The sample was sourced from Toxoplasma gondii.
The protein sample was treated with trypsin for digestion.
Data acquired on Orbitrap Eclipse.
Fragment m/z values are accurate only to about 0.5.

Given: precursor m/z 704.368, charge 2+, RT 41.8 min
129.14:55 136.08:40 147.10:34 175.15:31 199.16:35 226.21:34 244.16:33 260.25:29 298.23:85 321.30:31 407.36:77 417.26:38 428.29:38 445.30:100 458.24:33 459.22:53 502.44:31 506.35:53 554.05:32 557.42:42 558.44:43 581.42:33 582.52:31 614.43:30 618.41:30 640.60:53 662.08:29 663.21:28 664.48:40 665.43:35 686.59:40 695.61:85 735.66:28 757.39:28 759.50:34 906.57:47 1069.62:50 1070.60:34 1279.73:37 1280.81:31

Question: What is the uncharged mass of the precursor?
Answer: The m/z less the proton mass (1.00728), all multiplied by 2, is 1406.721 Da.

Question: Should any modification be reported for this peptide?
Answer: No, none to report.

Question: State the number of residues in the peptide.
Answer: Residues: 12.

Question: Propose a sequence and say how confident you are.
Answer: KPIYFSDVPGER [secure]

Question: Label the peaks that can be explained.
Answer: 136.08 [Imm-Y] | 175.15 [y1] | 226.21 [b2] | 321.30 [b3-H2O] | 458.24 [y4] | 502.44 [b4] | 557.42 [y5] | 640.60 [y11^2] | 695.61 [prec-H2O^2] | 759.50 [y7] | 906.57 [y8] | 1069.62 [y9] | 1070.60 [y9 M+1] | 1279.73 [y11] | 1280.81 [y11 M+1]

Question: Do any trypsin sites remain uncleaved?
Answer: There are none.

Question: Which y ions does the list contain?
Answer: y1, y4, y5, y7, y8, y9 and y11.

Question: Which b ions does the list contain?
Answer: b2 and b4.

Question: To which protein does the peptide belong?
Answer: Transmembrane protein (TGME49_213610, S8F907), residues 987 to 998.